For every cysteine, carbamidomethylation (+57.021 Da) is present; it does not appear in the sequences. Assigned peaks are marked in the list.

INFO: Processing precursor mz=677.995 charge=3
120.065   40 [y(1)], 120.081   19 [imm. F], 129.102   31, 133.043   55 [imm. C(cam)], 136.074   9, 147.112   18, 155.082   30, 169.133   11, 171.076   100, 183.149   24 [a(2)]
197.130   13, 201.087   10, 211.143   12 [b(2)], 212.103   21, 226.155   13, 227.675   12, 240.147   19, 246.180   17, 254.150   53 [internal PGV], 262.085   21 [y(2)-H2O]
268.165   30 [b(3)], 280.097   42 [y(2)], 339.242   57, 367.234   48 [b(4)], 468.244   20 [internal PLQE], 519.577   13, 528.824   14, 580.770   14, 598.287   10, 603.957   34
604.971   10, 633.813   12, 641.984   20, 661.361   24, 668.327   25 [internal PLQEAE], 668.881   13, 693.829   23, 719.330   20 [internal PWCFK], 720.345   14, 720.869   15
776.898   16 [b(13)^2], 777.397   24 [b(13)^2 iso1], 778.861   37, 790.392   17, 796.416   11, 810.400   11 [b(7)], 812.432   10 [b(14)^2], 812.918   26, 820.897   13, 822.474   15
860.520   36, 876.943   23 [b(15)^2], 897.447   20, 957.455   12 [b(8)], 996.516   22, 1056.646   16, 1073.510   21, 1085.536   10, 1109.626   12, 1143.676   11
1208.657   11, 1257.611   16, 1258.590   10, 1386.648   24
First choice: IPGVPWCFKPLQEAECT
Match probability: 99%
Modifications: only the fixed ones; Protein: Trefoil factor 3 (TFF3, Q07654); Location: 63-79; Taxon: Homo sapiens; Measured neutral mass: 2030.963 Da; Residues the ladder does not order: I1-P2, P5-C7, K9-E13

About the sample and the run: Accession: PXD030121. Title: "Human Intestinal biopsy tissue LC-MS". Source organism: Homo sapiens. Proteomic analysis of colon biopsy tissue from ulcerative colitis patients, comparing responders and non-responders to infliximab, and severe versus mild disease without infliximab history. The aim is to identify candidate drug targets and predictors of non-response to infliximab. Recorded for this sample: material: colon biopsy tissue; clinical group: severe ulcerative colitis; treatment: none (no infliximab history). Digestion of the proteins employed trypsin. Mass spectrometer Orbitrap Exploris 480, fragmentation HCD.